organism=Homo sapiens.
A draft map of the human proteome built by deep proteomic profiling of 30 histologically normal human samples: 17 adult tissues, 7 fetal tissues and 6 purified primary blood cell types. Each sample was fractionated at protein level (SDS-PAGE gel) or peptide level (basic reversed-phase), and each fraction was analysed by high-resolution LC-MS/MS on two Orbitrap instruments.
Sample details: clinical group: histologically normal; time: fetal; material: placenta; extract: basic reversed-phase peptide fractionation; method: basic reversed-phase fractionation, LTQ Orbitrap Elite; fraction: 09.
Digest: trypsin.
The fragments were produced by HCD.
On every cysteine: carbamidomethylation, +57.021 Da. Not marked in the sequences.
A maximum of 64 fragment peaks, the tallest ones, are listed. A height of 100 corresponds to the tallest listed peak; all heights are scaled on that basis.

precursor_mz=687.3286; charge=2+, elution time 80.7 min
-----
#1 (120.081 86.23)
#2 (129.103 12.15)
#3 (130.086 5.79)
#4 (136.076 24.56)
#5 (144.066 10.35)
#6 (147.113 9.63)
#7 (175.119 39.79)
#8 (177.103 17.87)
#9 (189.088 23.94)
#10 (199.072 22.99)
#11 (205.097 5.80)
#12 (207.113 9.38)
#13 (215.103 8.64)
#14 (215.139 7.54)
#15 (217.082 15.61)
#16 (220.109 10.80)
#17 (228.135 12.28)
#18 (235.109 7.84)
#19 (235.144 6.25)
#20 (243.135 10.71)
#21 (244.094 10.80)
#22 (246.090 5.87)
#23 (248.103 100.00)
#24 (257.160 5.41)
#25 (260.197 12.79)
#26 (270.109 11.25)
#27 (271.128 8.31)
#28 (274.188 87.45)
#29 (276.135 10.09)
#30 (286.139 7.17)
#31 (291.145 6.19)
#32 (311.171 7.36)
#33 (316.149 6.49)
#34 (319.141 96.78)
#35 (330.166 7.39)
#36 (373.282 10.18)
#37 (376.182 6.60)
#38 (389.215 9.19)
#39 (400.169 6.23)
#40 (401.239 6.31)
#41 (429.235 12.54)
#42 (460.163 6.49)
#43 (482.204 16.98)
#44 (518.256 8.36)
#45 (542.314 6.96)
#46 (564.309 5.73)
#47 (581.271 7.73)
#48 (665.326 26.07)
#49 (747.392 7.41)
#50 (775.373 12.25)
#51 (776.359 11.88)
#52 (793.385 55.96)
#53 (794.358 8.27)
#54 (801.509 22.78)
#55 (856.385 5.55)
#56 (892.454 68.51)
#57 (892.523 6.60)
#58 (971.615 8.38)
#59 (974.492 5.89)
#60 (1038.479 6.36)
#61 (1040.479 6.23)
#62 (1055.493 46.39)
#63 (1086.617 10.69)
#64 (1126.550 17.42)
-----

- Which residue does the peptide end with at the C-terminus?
  It is arginine (R).

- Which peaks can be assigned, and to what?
  120.081 = immonium F, 136.076 = immonium Y, 175.119 = y1, 207.113 = int(AY-CO), 215.103 = int(DV), 220.109 = a2, 228.135 = int(VQ), 235.109 = int(AY), 248.103 = b2, 257.160 = y2-NH3, 274.188 = y2, 276.135 = int(QF), 291.145 = a3, 319.141 = b3, 389.215 = y3, 482.204 = b4, 518.256 = y4, 581.271 = b5, 665.326 = y5, 775.373 = y6-H2O, 776.359 = y6-NH3, 793.385 = y6, 892.454 = y7, 1126.550 = y9

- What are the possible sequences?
  [Carbamyl]-GFAYVQFEDVR
Probability: 99%

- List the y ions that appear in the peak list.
  y1, y2, y3, y4, y5, y6, y7 and y9.

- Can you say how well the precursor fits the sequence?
  Using the theoretical m/z of 687.3279, one obtains an error of +1.1 ppm.

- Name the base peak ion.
  The m/z 248.103 peak is b2, meaning the first 2 residues (GF), charge 1+.

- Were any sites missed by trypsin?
  No missed cleavages.